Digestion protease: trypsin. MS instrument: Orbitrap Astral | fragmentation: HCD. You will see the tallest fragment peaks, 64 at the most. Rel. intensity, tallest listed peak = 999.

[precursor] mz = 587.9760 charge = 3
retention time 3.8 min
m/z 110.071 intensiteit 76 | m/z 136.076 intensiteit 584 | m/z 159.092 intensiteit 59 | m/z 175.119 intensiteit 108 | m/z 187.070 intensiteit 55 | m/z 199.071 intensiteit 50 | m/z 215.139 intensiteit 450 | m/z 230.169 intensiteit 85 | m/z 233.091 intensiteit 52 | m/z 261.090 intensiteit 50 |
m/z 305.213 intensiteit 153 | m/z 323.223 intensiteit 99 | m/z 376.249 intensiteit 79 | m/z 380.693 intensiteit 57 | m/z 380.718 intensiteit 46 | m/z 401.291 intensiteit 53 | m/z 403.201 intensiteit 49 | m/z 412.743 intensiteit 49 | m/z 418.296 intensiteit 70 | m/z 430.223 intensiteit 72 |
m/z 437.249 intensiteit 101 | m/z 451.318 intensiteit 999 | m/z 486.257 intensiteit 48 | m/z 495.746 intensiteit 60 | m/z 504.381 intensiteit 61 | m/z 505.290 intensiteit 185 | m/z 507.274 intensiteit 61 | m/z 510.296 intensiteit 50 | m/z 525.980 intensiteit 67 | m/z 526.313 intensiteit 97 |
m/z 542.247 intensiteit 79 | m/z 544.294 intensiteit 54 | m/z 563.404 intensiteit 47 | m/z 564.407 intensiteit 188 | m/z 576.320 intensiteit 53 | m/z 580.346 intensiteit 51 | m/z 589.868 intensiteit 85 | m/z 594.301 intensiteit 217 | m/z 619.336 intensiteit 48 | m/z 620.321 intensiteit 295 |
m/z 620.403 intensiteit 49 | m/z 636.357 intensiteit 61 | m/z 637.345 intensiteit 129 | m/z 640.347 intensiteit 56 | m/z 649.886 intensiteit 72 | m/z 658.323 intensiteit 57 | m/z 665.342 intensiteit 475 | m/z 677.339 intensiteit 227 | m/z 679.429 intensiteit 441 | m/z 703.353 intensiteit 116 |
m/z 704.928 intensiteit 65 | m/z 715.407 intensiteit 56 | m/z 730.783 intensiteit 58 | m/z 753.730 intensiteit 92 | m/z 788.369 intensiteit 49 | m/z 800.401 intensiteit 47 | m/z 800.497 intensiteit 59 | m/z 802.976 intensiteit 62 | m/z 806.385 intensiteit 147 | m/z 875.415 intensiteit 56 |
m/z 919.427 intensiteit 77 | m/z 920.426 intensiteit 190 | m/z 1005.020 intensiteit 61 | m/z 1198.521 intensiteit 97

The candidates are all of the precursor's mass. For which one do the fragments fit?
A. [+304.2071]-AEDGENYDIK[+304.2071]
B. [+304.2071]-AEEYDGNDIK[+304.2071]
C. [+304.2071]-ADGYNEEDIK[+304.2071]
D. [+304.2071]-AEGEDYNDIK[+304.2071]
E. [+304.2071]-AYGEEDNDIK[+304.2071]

A fits best. Matched b and y ions stand at 10 for A, 6 for B, 5 for C, 7 for D and 5 for E.

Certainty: 99%
Fragment assignments: imm(Y) = 136.076; internal GE = 187.070; cleaved tag = 305.213; b1 = 376.249; y4-H2O++ = 412.743; y1 = 451.318; b2 = 505.290; y2 = 564.407; b3 = 620.321; b4 = 677.339; y3 = 679.429; b5-H2O = 788.369; b5 = 806.385; b6 = 920.426; b8 = 1198.521